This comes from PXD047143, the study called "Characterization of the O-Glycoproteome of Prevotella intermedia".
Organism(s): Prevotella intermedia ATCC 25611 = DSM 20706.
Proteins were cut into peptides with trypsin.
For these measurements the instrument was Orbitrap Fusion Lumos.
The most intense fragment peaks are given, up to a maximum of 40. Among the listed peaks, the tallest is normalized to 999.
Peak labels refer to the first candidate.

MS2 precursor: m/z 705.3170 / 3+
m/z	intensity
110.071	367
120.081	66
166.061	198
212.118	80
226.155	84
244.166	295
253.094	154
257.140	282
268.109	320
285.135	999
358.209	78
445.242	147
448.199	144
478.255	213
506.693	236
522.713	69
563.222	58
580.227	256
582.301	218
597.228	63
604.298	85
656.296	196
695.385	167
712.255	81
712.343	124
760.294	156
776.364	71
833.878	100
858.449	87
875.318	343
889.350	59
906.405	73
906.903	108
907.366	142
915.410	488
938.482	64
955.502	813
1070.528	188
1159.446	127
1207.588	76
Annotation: 244.166 (y2), 358.209 (y3), 445.242 (y4), 582.301 (y5), 695.385 (y6), 858.449 (y7), 955.502 (y8), 478.255 (y8++), 1070.528 (y9), 1207.588 (y10), 604.298 (y10++), 776.364 (y13++), 833.878 (y14++), 915.410 (y15++), 656.296 (y16+++), 285.135 (b2), 448.199 (b3), 563.222 (b4), 907.366 (b7), 522.713 (b8++), 1159.446 (b9), 580.227 (b9++), 226.155 (y2-H2O), 938.482 (y8-NH3), 906.405 (y15-H2O++), 906.903 (y15-NH3++), 889.350 (b7-H2O), 257.140 (a2), 253.094 (int. HD), 712.343 (int. PYLHSN), 110.071 (imm(H)), 120.081 (imm(F))
Matches:
1. FHYDNTEHDPYLHSNPK (prob. 99%)
Mods: none
Mass error: +0.1 ppm
Explained intensity: 81%
Backbone bonds with an ion: 13 of 16
Precursor neutral mass: 2112.929 Da
Residues whose order the peaks leave open: N5-E7, P16-K17